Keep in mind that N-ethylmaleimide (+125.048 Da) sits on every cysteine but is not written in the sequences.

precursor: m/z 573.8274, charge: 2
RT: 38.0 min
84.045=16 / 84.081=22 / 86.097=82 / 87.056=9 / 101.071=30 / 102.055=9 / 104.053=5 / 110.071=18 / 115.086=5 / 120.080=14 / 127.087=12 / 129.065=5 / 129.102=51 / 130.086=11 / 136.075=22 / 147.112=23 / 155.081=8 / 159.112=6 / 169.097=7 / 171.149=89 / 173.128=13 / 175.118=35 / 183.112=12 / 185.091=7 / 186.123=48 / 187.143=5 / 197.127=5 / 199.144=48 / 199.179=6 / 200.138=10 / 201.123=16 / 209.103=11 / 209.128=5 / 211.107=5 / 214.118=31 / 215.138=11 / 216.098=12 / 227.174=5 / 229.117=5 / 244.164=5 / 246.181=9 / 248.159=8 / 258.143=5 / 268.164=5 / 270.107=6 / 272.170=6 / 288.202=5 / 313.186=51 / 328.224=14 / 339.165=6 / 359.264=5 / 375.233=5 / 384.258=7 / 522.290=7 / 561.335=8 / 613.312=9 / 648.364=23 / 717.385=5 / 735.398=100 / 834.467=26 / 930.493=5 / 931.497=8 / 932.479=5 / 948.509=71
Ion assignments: 86.097 (immonium L/I), 87.056 (immonium N), 171.149 (a2), 173.128 (int. SL-CO), 175.118 (y1), 183.112 (int. SL-H2O), 186.123 (int. VN-CO), 199.144 (b2), 201.123 (int. SL), 214.118 (int. VN), 288.202 (y2), 313.186 (b3), 375.233 (y3), 561.335 (y5), 648.364 (y6), 717.385 (y7-H2O), 735.398 (y7), 834.467 (y8), 930.493 (y9-H2O), 948.509 (y9)
Rank 1: VVNVSSSVSLR - near certain, 99%
Theoretical neutral mass: 1145.6404 Da
Share of listed intensity explained: 60%
Taxon: Rattus norvegicus
Neutral mass: 1145.640 Da
Order taken from the database: S7-V8

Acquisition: The biological material was derived from Rattus norvegicus. Recorded for this sample: material: cardiac mitochondria; treatment: ex vivo ischemia-reperfusion; medium: hyperglycemic Krebs-Henseleit buffer. The proteins underwent trypsin digestion. Which instrument? Q Exactive HF.